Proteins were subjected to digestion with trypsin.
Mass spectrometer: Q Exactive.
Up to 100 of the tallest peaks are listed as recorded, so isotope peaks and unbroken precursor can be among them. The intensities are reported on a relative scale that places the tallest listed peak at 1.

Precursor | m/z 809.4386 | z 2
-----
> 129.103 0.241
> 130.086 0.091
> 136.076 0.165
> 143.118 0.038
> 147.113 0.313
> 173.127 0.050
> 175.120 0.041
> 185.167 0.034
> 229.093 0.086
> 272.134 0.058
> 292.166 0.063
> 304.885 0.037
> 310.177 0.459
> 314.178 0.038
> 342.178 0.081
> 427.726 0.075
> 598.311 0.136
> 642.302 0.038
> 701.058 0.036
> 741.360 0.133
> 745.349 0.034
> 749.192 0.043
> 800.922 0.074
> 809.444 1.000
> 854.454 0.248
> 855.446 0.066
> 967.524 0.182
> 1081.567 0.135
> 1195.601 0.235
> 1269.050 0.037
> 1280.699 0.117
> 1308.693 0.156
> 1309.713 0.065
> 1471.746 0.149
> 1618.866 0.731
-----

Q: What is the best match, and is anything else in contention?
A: RDANANVILNNLYK
Reliability: 0.99
Also possible: -

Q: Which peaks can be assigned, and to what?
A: y1-H2O at 129.10 | y1-NH3 at 130.09 | Y immonium at 136.08 | y1 at 147.11 | internal NN at 229.09 | b2 at 272.13 | y2-H2O at 292.17 | y2 at 310.18 | internal LNN at 342.18 | b8^2 at 427.73 | b11^2 at 598.31 | b6 at 642.30 | b7 at 741.36 | prec-NH3^2 at 800.92 | b8 at 854.45 | b9 at 967.52 | b10 at 1081.57 | b11 at 1195.60 | a12 at 1280.70 | b12 at 1308.69 | b13 at 1471.75

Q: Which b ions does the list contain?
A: b2, b6, b7, b8, b9, b10, b11, b12 and b13.

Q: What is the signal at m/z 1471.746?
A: The ion at m/z 1471.746 is b13, corresponding to the first 13 residues (RDANANVILNNLY), charge 1+.